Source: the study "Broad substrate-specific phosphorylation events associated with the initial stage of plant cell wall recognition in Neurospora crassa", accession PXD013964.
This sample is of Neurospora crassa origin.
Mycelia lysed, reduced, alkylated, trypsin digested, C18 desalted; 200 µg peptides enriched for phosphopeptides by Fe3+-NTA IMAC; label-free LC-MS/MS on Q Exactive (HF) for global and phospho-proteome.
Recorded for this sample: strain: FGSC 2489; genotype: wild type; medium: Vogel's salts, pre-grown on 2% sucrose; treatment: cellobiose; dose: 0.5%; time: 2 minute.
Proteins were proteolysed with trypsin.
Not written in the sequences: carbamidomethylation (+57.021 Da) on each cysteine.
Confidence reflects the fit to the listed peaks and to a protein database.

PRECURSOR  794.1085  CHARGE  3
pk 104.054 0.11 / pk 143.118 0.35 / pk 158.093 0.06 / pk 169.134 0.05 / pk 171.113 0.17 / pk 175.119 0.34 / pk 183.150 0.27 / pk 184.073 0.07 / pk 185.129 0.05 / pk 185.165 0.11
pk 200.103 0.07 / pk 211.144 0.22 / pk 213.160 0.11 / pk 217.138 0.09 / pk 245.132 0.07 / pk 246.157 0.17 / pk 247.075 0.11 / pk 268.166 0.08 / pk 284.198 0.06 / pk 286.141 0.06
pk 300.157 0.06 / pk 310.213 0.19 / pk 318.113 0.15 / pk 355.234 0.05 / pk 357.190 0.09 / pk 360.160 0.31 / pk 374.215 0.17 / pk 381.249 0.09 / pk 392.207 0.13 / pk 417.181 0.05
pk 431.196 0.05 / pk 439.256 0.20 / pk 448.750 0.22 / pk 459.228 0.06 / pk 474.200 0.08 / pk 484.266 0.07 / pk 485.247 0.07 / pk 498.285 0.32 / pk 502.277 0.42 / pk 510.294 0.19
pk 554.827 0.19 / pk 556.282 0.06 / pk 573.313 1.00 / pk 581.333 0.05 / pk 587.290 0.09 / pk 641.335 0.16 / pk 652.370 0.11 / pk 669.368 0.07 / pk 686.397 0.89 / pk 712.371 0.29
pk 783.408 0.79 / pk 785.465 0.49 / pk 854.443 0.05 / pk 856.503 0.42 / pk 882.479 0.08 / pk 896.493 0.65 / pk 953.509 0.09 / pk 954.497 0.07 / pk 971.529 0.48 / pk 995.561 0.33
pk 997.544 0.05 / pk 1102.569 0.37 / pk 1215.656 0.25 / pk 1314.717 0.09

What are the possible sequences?
AVPIVEAMAALVIMDAVLAQQAR, secure

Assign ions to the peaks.
* 175.119 = y1
* 246.157 = y2
* 374.215 = y3
* 502.277 = y4
* 573.313 = y5
* 686.397 = y6
* 785.465 = y7
* 856.503 = y8
* 971.529 = y9
* 1102.569 = y10
* 1215.656 = y11
* 1314.717 = y12
* 171.113 = b2
* 268.166 = b3
* 381.249 = b4
* 882.479 = b9
* 953.509 = b10
* 158.093 = y1-NH3
* 357.190 = y3-NH3
* 484.266 = y4-H2O
* 485.247 = y4-NH3
* 556.282 = y5-NH3
* 669.368 = y6-NH3
* 954.497 = y9-NH3
* 143.118 = a2
* 183.150 = int. PI-CO
* 185.129 = int. AL
* 185.165 = int. IV-CO
* 200.103 = int. AQ
* 211.144 = int. PI
* 213.160 = int. IV
* 217.138 = int. IM-CO
* 245.132 = int. IM
* 247.075 = int. MD
* 284.198 = int. ALV
* 286.141 = int. DAV
* 300.157 = int. VEA
* 310.213 = int. VPI
* 318.113 = int. MDA
* 355.234 = int. AALV
* 360.160 = int. IMD
* 417.181 = int. MDAV
* 431.196 = int. VEAM
* 439.256 = int. PIVE
* 459.228 = int. VIMD
* 510.294 = int. PIVEA
* 641.335 = int. PIVEAM
* 104.054 = imm. M

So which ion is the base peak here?
m/z 573.313 is identified as y5, representing the last 5 residues (AQQAR), charge 1+.

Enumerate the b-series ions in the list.
b2, b3, b4, b9 and b10.

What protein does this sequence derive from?
Chorismate synthase aro-2 (aro-2, Q12640), residues 374 to 396.

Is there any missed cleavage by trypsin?
None present.